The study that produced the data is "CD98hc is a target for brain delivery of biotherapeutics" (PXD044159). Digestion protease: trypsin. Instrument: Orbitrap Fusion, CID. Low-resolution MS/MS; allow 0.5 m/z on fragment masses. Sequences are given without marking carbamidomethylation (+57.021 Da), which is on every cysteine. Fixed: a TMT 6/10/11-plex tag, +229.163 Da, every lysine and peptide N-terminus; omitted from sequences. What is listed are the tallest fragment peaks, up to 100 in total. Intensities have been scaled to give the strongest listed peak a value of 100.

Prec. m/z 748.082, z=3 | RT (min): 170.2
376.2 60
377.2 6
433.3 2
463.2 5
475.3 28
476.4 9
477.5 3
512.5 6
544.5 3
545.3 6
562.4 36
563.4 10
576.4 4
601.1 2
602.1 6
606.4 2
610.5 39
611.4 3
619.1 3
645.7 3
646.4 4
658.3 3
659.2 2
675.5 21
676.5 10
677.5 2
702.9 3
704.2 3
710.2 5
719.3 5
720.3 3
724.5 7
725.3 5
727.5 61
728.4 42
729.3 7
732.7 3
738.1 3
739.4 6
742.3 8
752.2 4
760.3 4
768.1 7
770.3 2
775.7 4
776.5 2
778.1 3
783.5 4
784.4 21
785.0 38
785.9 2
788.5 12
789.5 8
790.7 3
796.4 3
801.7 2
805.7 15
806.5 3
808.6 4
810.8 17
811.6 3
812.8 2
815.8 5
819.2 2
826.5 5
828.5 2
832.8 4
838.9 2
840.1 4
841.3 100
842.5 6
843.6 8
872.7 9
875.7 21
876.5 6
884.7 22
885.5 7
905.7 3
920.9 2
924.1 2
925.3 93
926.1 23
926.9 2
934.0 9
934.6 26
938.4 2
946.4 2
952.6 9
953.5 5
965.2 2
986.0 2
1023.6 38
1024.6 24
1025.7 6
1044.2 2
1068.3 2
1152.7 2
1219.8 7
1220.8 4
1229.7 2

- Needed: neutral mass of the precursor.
  Taking the proton mass 1.00728 off the m/z and then multiplying by 3 gives 2241.224 Da.

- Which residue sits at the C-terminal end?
  K = lysine.

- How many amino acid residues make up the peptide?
  It contains 16 residues.

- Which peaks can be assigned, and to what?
  376.2: y_1, 475.3: y_2, 562.4: y_3, 675.5: y_4, 788.5: y_5, 1219.8: y_9, 610.5: y_9^2, 810.8: y_13^2, 724.5: b_4, 952.6: b_6, 1023.6: b_7, 784.4: b_12^2, 841.3: b_13^2, 884.7: b_14^2, 934.0: b_15^2, 875.7: b_14-H2O^2, 925.3: b_15-H2O^2, 377.2: y_1 M+1, 476.4: y_2 M+1, 563.4: y_3 M+1, 676.5: y_4 M+1, 953.5: b_6 M+1, 1024.6: b_7 M+1, 1220.8: y_9 M+1

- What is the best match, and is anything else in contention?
  1. VMYTPMAPGNYLISVK (confidence 99%)

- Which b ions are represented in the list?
  b4, b6, b7, b12, b13, b14 and b15.

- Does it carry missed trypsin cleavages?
  There are none.

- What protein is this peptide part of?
  Filamin-B (FLNB, O75369), residues 2440 to 2455.

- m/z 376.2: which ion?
  m/z 376.2 is y_1: the last residue (K), charge 1+.